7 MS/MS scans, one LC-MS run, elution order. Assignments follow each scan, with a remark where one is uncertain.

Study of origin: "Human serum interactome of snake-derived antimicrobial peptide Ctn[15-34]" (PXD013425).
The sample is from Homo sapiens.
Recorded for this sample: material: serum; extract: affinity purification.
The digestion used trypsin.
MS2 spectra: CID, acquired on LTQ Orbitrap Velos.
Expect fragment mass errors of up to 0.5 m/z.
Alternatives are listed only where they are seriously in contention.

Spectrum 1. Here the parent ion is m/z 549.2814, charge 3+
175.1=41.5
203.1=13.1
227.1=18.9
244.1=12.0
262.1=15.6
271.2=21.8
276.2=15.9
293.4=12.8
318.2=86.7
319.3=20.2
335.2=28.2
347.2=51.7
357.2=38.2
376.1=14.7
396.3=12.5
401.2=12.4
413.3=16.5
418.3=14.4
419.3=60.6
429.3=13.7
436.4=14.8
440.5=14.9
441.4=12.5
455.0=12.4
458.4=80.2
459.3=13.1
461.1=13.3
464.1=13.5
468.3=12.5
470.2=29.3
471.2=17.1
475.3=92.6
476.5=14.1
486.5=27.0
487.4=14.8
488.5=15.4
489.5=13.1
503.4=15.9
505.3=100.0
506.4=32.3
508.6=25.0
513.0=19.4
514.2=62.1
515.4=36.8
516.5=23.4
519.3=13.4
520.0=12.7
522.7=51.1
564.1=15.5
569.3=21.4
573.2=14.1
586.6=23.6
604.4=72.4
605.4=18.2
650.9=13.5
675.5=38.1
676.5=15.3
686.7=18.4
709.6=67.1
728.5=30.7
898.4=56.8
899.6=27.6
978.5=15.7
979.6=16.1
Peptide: QGKINQMATAPDSQR via the M+1 peak
P(correct): 40%
Close rivals: EQMSESILSFHIPK (confidence 5%); none of these (confidence 55%)
More than one peptide fits the precursor and some of the fragments.
Fragment annotation for the first candidate: 175.1: y1, 505.3: y4, 271.2: b5²⁺, 335.2: b6²⁺, 436.4: b8²⁺, 522.7: b10²⁺, 506.4: y4 iso1

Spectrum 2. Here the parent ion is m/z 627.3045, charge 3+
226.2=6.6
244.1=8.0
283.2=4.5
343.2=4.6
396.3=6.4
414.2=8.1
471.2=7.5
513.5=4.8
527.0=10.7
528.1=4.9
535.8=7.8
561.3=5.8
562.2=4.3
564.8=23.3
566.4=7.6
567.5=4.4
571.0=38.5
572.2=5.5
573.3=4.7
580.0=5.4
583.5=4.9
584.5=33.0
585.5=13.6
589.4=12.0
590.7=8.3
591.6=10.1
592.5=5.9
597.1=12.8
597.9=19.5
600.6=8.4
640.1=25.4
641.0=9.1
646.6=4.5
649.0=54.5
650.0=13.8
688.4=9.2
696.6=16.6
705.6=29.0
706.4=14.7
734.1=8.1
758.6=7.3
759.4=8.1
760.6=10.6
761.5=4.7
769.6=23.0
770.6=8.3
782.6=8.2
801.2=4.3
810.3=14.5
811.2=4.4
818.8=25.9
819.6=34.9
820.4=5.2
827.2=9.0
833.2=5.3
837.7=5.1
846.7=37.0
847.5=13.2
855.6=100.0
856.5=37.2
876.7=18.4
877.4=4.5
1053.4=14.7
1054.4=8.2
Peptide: AVGDKLPEC[Carbamidomethyl]EAVC[Carbamidomethyl]GKPK with a sodium ion in place of a proton (+21.982 Da) (unlocalised)
P(correct): 90%
Fragment annotation: 244.1: y2, 589.4: y5, 688.4: y6, 759.4: y7, 535.8: y9²⁺, 600.6: y10²⁺, 649.0: y11²⁺, 705.6: y12²⁺, 769.6: y13²⁺, 827.2: y14²⁺, 855.6: y15²⁺, 571.0: y15³⁺, 343.2: b4, 471.2: b5, 584.5: b6, 561.3: b10²⁺, 597.1: b11²⁺, 646.6: b12²⁺, 818.8: b15²⁺, 226.2: y2-H2O, 527.0: y9-H2O²⁺, 640.1: y11-H2O²⁺, 696.6: y12-H2O²⁺, 760.6: y13-H2O²⁺, 846.7: y15-H2O²⁺, 566.4: b6-H2O, 585.5: b6 iso1

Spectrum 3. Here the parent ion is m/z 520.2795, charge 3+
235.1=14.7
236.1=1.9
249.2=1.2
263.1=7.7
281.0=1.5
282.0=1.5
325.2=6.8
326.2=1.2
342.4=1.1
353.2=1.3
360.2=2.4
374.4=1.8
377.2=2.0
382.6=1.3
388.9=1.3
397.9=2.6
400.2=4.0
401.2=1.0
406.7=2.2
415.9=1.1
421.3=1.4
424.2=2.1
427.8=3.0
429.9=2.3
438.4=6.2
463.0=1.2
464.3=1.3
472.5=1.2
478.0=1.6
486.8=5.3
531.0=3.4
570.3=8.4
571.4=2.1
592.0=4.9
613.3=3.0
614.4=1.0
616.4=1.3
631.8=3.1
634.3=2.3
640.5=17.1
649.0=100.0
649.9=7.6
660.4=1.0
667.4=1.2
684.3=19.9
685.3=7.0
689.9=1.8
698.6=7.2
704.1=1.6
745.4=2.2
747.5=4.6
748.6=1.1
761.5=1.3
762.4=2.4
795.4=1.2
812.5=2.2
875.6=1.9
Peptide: YVNKEIQNAVN[Ammonia-loss]GVK
P(correct): 65%
Close rivals: none of these (confidence 35%)
Fragment annotation: 400.2: y4, 570.3: y6, 684.3: y7, 812.5: y8, 406.7: y8²⁺, 592.0: y11²⁺, 649.0: y12²⁺, 263.1: b2, 634.3: b5, 747.5: b6, 438.4: b7²⁺, 531.0: b9²⁺, 640.5: y12-NH3²⁺, 360.2: b3-NH3, 235.1: a2, 401.2: y4 iso1, 685.3: y7 iso1, 748.6: b6 iso1

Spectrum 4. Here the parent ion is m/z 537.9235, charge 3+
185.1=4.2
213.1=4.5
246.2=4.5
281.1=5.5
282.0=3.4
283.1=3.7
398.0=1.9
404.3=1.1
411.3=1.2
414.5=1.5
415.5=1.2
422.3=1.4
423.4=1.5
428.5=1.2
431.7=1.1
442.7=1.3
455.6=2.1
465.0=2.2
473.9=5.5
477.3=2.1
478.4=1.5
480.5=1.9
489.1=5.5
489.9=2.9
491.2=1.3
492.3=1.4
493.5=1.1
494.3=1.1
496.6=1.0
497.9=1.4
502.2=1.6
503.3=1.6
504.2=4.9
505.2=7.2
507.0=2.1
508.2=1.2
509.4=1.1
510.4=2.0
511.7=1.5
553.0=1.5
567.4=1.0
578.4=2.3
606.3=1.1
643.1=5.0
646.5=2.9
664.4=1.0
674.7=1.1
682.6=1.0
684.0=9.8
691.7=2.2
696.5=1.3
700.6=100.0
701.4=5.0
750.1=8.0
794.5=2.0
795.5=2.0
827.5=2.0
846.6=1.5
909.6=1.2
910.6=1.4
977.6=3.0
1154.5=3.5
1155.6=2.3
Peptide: LVDEDMN[Deamidated]SFKADVK
P(correct): 90%
Residues whose order the peaks leave open: D3-E4, D5-M6, S8-D12, V13-K14
Fragment annotation: 246.2: y2, 794.5: y7, 455.6: y8²⁺, 578.4: y10²⁺, 700.6: y12²⁺, 750.1: y13²⁺, 213.1: b2, 684.0: b12²⁺, 185.1: a2

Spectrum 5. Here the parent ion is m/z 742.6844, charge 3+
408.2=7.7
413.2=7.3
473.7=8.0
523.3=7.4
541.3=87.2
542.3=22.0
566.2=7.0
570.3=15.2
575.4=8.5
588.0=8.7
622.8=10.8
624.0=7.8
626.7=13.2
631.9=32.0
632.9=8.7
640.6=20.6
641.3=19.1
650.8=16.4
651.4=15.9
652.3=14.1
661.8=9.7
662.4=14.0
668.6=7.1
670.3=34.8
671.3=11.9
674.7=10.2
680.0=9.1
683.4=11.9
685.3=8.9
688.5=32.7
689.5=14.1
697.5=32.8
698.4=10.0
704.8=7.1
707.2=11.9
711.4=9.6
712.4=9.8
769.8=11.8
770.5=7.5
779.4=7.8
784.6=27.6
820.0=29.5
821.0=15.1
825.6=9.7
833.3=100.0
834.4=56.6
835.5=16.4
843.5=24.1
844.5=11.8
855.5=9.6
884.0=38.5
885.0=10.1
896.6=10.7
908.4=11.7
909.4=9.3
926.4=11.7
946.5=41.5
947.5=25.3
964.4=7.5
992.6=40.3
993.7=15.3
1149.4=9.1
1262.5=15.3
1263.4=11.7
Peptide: unidentified

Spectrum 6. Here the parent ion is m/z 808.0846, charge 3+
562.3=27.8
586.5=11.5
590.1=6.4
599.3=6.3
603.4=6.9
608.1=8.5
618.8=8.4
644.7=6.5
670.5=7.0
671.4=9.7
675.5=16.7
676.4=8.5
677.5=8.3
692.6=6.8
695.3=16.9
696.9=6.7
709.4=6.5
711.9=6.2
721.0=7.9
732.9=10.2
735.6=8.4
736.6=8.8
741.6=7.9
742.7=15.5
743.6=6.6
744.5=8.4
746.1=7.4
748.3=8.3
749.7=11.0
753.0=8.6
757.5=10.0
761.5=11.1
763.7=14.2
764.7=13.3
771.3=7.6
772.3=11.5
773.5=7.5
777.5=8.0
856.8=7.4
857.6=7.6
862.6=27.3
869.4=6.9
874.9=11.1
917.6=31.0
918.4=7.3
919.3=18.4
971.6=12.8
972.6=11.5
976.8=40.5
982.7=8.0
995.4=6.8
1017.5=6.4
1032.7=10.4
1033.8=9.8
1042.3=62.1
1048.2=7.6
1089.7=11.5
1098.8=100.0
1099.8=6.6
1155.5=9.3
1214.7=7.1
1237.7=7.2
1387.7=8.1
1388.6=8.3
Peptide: ILLMDLNEEDPTVLELGITGSK with a sodium ion in place of a proton (+21.982 Da) (unlocalised)
P(correct): 90%
Fragment annotation: 562.3: y6, 675.5: y7, 917.6: y9, 1214.7: y12, 608.1: y12²⁺, 862.6: y16²⁺, 919.3: y17²⁺, 976.8: y18²⁺, 1042.3: y19²⁺, 1098.8: y20²⁺, 1155.5: y21²⁺, 586.5: b5, 874.9: b15²⁺, 1089.7: y20-H2O²⁺, 744.5: b13-H2O²⁺, 918.4: y9 iso1

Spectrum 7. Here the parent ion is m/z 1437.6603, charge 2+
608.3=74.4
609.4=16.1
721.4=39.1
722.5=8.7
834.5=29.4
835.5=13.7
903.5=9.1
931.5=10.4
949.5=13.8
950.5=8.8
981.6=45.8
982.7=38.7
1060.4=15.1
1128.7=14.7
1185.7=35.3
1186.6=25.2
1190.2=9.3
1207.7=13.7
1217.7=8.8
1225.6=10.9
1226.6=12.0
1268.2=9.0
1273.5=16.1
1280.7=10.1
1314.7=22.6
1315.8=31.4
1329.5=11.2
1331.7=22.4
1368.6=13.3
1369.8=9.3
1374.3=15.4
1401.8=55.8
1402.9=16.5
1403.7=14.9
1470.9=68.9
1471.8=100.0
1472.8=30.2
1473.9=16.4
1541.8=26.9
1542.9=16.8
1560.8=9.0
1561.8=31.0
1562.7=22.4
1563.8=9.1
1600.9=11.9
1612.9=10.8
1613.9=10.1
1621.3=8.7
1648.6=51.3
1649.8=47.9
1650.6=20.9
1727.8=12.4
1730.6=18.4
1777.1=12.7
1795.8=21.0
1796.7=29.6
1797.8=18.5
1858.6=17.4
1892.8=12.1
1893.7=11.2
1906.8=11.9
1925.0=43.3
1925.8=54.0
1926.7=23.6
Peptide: TDLSFGSQIEFSC[Carbamidomethyl]SEGFFLIGSTTSR via the M+1 peak
P(correct): 75%
Close rivals: none of these (confidence 25%)
Fragment annotation: 608.3: y6, 721.4: y7, 834.5: y8, 981.6: y9, 1128.7: y10, 1185.7: y11, 1314.7: y12, 1401.8: y13, 1561.8: y14, 1648.6: y15, 1795.8: y16, 1925.0: y17, 949.5: b9, 1225.6: b11, 1892.8: b17, 931.5: b9-H2O, 1060.4: b10-H2O, 1207.7: b11-H2O, 1541.8: b14-H2O, 1727.8: b16-H2O, 609.4: y6 iso1, 722.5: y7 iso1, 835.5: y8 iso1, 950.5: b9 iso1, 1186.6: y11 iso1, 1402.9: y13 iso1, 1542.9: b14-H2O iso1, 1562.7: y14 iso1, 1649.8: y15 iso1, 1893.7: b17 iso1, 1925.8: y17 iso1